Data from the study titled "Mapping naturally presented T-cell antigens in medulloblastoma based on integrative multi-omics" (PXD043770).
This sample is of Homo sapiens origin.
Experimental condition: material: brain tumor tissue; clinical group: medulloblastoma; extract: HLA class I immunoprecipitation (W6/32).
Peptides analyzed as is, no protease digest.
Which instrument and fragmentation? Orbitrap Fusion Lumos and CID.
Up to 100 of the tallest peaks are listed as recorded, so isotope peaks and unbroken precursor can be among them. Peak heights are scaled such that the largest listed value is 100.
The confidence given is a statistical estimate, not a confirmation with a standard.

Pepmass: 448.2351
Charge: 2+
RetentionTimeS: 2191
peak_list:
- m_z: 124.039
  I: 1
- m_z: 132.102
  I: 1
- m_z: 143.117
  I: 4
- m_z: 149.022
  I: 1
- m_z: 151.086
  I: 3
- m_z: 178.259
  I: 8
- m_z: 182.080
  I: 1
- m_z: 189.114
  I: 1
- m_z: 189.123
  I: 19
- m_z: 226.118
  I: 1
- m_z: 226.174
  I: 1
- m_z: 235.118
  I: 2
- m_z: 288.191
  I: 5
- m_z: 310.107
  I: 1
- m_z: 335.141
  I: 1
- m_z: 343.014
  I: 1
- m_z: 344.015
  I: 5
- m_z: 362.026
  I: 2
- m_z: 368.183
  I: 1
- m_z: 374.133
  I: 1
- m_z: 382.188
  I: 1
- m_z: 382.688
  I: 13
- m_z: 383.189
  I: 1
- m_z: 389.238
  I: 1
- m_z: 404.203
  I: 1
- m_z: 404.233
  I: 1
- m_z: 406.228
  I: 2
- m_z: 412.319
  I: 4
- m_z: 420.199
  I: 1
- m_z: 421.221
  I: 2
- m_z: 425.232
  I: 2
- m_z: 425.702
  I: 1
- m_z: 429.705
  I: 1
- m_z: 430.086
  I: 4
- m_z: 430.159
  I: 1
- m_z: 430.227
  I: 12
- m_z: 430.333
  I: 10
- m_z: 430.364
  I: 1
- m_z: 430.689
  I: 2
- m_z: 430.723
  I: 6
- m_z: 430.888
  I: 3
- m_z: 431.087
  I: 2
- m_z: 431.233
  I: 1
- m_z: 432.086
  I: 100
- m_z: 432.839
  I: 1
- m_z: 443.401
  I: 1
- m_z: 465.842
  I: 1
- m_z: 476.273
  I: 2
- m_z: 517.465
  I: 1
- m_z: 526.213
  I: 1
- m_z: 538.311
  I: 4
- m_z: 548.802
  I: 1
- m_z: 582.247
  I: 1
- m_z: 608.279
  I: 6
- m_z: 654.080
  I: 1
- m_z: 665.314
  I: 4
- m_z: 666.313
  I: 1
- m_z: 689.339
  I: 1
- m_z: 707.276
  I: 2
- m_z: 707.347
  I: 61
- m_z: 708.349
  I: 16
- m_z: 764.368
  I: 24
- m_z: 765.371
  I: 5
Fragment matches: 132.102 y1, 189.123 y2, 288.191 y3, 389.238 y4, 476.273 y5, 235.118 b2, 420.199 b4, 608.279 b6, 707.347 b7, 764.368 b8, 382.688 b8 2+, 689.339 b7-H2O, 383.189 b8 2+ M+1, 708.349 b7 M+1, 765.371 b8 M+1
Best match: HPNASTVGL, confident
Formula: C38H62N12O13
Calculated monoisotopic mass: 894.4559 Da
Precursor mass error: -0.3 ppm
Protein match: Plexin-D1 (PLXND1, Q9Y4D7)
Residues: 186-194
Measured neutral mass: 894.456 Da